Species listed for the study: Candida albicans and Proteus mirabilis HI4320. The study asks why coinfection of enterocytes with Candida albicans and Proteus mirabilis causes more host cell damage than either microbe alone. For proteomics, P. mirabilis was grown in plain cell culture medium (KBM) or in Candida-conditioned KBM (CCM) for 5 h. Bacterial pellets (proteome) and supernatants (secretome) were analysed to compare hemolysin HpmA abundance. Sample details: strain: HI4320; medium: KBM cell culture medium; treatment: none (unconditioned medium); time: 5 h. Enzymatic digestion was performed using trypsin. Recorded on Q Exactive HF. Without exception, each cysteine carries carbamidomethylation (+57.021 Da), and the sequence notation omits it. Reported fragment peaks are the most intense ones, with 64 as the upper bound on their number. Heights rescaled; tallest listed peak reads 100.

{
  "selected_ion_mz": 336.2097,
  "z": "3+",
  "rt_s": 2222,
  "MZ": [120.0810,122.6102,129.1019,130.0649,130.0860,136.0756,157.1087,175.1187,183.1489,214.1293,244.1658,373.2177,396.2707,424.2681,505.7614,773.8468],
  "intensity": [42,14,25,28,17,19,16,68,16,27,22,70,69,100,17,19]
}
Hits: {"RGPIPLPTR": 0.98}
Modified residues: none
Chemical formula: C45H79N15O11
Monoisotopic mass: 1005.6083 Da
Share of listed intensity explained: 61%
Bonds covered: 4 of 8
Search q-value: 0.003
Observed mass: 1005.607 Da
Cleavage: one end was not made by the enzyme
Order not fixed by the main ion series: R1-G2, P3-I4, P5-L6, P7-T8
Peak assignments: 424.27 b4, 373.22 y3, 396.27 a4, 175.12 y1, 214.13 b2, 157.11 y1-H2O